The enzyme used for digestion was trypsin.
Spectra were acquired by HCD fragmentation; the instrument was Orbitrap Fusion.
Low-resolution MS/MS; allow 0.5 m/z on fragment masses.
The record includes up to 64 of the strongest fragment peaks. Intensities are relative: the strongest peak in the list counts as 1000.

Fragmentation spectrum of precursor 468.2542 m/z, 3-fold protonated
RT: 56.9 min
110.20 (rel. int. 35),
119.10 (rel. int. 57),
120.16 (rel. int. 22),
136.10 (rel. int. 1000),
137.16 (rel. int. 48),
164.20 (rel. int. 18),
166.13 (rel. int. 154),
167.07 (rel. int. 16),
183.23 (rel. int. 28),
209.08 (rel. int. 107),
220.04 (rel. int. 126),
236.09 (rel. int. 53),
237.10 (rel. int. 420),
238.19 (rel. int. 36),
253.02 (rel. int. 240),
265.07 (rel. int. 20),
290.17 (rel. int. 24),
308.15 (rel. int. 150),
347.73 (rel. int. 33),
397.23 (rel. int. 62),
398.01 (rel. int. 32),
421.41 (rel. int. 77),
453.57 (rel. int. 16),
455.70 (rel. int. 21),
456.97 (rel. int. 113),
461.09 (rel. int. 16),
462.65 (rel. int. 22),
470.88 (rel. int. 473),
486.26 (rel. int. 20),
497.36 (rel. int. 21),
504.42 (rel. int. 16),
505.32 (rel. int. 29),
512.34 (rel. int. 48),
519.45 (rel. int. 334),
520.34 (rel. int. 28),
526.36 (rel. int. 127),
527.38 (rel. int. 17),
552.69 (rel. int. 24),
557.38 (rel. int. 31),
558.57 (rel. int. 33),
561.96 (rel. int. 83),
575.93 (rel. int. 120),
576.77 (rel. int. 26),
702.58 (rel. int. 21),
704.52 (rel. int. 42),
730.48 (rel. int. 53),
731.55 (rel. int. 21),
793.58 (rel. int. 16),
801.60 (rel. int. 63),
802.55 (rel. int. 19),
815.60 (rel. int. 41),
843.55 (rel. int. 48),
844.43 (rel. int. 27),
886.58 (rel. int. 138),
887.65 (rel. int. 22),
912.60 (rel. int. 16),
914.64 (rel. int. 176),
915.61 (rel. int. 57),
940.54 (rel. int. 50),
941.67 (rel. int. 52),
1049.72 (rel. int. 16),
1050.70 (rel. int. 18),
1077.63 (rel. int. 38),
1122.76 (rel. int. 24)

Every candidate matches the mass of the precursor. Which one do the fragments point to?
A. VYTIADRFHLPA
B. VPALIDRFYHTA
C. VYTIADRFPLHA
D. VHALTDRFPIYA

The answer is D. Totals of matched b and y ions: 2 for A, 5 for B, 1 for C and 11 for D.

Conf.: 99%
Fragment assignments: immonium Y (136.10), b(8)^2 (470.88), b(2) (237.10), b(9)^2 (519.45), y(2) (253.02), b(3) (308.15), b(2)-17 (220.04), b(10)^2 (575.93), a(2) (209.08), b(4) (421.41), b(7)^2 (397.23), b(2)^2 (119.10), b(8) (940.54), immonium H (110.20), b(3)-18 (290.17)